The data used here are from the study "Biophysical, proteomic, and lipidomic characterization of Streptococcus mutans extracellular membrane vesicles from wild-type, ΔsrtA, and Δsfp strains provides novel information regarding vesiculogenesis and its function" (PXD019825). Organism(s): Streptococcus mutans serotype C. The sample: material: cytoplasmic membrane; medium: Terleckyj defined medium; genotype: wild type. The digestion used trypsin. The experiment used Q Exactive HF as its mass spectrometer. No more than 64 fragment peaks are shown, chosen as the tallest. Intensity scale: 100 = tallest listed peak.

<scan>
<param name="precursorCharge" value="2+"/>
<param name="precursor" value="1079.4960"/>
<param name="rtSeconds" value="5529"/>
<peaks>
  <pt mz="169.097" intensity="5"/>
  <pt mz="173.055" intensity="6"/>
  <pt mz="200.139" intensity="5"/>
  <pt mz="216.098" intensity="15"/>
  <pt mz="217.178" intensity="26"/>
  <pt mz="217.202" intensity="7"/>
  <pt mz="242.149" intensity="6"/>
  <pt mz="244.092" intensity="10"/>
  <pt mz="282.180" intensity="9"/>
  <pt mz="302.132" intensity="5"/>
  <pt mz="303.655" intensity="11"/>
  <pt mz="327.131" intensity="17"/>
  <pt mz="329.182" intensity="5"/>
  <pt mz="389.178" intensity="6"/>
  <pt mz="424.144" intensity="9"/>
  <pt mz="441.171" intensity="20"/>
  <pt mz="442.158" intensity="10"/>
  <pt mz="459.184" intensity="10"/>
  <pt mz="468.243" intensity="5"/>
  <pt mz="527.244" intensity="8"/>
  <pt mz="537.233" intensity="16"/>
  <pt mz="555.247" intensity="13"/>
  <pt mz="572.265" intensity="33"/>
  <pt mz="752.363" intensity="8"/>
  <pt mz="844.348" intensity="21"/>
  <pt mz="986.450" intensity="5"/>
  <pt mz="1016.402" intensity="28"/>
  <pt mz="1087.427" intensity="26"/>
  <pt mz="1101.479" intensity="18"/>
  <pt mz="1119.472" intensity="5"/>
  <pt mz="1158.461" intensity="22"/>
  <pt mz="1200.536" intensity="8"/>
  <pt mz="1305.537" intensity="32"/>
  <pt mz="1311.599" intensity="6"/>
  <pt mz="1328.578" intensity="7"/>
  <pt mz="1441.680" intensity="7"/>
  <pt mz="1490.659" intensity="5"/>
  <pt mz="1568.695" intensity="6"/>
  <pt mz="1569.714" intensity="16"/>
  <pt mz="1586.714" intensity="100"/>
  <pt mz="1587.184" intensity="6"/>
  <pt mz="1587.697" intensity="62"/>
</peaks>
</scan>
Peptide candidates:
1) DGATNIPAIFAAGDC[Carbamidomethyl]TDSAYK (prob. 99%)
PTMs: carbamidomethylation on C15; Chemical formula: C92H140N24O34S; Bond coverage: 10 of 20; Stretches of unproven order: D1-G2, T4-N5, P7-I9, G13-D14, C15-D17, S18-K21
Fragment ions: PA internal = 169.097; b2 = 173.055; a3 = 216.098; b3 = 244.092; IPA internal = 282.180; b4-H2O = 327.131; TNI internal = 329.182; b5-H2O = 441.171; b5-NH3 = 442.158; b5 = 459.184; y4 = 468.243; b6 = 572.265; y7 = 844.348; y9 = 1016.402; y10 = 1087.427; y11 = 1158.461; y12 = 1305.537; y15-H2O = 1568.695; y15 = 1586.714